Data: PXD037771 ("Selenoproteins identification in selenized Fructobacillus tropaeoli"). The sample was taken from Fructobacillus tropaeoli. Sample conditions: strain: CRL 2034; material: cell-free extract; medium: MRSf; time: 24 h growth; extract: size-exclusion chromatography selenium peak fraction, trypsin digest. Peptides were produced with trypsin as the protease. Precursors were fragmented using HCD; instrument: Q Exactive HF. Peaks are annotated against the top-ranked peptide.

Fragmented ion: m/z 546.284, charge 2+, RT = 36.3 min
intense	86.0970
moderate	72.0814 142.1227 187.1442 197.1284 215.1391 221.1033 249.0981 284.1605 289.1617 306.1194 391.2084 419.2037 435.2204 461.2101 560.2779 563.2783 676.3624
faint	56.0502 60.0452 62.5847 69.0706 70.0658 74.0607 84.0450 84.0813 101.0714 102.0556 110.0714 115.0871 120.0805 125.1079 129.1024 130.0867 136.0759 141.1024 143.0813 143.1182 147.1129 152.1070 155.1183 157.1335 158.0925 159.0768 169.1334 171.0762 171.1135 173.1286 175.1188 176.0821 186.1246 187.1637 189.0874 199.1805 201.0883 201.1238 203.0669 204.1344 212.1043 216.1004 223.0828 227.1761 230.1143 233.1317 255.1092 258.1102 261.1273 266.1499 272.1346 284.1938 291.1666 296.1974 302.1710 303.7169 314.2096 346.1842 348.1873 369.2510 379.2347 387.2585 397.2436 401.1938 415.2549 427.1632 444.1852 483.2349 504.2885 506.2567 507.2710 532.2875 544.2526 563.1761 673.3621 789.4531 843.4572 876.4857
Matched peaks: imm L/I 86.0970, b3+ 306.1194, y2+ 289.1617, a4+ 391.2084, b4+ 419.2037, b2+ 249.0981, y5+ 560.2779, a2+ 221.1033, imm V 72.0814, y4+ 461.2101, y6+ 673.3621, y1+ 175.1188, b5+ 532.2875, imm Q 101.0714, y2-NH3+ 272.1346, a1+ 84.0450, imm H 110.0714, internal LI-CO 199.1805, internal GL-CO 143.1182, y4-NH3+ 444.1852, internal LI 227.1761, internal GL 171.1135, y1-NH3+ 158.0925, b4-H2O+ 401.1938
Match: [Gln->pyro-Glu]-QHGLIVGDNR [99%]
PTMs: cyclisation to pyroglutamate on the N-terminus
Molecular formula: C46H74N16O15
Theoretical neutral mass: 1090.5520 Da
Bonds covered: 7 of 9
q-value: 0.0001
Stretches of unproven order: Q1-H2, G7-D8
Another precursor seems to contribute: ITSLIGASGSGK (2+), giving y1+ 147.1129, y2+ 204.1344, b2+ 215.1391, y3+ 291.1666, b3+ 302.1710, y4+ 348.1873, b4+ 415.2549, y5+ 435.2204, y6+ 506.2567, y7+ 563.2783, y8+ 676.3624